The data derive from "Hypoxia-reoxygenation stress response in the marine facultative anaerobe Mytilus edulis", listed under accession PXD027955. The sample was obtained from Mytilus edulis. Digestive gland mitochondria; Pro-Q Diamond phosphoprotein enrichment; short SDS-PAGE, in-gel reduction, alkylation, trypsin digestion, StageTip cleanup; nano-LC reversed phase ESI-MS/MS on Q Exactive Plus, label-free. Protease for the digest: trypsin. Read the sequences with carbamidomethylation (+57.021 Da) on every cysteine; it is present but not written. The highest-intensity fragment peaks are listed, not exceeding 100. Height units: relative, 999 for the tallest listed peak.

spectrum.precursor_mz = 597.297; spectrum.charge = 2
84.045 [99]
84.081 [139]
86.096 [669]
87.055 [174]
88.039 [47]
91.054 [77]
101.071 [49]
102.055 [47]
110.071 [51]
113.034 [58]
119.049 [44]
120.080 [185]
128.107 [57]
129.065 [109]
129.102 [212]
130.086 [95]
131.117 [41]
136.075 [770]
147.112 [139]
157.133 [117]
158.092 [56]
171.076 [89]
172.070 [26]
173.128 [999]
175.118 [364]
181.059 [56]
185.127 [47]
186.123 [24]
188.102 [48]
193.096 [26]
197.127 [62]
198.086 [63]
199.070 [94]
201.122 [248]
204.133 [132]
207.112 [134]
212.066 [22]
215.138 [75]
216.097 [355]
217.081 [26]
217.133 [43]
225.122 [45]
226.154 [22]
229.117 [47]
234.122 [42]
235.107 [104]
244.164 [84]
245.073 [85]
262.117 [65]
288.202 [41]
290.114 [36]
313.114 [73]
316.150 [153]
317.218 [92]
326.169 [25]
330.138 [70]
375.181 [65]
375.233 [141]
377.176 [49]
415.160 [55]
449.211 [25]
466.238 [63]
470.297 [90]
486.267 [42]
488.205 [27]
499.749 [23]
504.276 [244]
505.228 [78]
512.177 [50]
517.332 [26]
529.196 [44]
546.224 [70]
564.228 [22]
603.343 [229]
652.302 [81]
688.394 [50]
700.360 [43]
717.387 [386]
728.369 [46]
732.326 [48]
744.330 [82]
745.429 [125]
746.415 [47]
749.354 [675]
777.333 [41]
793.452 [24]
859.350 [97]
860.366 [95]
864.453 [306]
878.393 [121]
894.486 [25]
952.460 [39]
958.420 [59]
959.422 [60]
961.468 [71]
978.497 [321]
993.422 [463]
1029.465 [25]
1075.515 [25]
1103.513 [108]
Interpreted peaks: 84.05: imm(E-H2O) | 86.10: imm(L/I) | 87.06: imm(N) | 102.06: imm(E) | 120.08: imm(F) | 158.09: y1-NH3 | 175.12: y1 | 188.10: a2 | 198.09: b2-H2O | 199.07: b2-NH3 | 216.10: b2 | 288.20: y2 | 313.11: b3-NH3 | 316.15: internal VES | 330.14: b3 | 375.23: y3 | 486.27: y4-H2O | 504.28: y4 | 603.34: y5 | 700.36: y6-NH3 | 717.39: y6 | 864.45: y7 | 961.47: y8-NH3 | 978.50: y8 | 1075.52: y9-NH3
Candidates, best first:
  TNNFNVESLR, 99%
PTMs: none
Chemical formula: C50H80N16O18
Calculated monoisotopic mass: 1192.5836 Da
Backbone bonds with an ion: 8 of 9
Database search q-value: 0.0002
Protein match: Glycogen [starch] synthase (MEDL_19582, A0A8S3RBC4)
Precursor neutral mass: 1192.579 Da